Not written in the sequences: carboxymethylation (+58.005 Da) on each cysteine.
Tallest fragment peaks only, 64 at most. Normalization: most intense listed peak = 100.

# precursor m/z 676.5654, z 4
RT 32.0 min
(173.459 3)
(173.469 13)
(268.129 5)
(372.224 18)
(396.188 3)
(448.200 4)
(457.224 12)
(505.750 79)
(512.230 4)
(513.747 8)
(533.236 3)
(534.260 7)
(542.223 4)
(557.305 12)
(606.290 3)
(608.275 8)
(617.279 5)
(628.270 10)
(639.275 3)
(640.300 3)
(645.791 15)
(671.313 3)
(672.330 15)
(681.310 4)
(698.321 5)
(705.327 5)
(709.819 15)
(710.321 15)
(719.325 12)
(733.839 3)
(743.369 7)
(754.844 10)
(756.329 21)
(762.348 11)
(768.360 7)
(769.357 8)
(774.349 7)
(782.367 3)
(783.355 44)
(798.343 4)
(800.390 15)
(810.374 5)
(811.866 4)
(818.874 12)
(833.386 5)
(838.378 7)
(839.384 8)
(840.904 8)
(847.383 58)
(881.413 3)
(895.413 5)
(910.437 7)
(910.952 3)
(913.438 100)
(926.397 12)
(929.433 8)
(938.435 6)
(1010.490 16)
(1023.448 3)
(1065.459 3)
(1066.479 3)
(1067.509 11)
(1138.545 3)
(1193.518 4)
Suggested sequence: DVMVGLMYPPPSYDAHELWHAM[Oxidation]K - 40% or DVMVGLM[Oxidation]YPPPSYDAHELWHAMK - 10% or DVM[Oxidation]VGLMYPPPSYDAHELWHAMK - 10% or something unlisted - 40%
The doubt is over which residue is modified.
Neutral mass: 2702.232 Da
Peak assignments, taking the likeliest candidate: y(7)-17 = 913.438, y(7)-17^2+ = 457.224, y(8) = 1067.509, y(8)^2+ = 534.260, y(9) = 1138.545

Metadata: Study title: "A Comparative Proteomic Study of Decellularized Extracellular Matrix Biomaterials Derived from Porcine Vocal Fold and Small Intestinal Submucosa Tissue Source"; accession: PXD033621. Material from Sus scrofa was analysed. Sample conditions: material: vocal fold; treatment: native (not decellularized). enzyme=trypsin. Instrument = Orbitrap Fusion.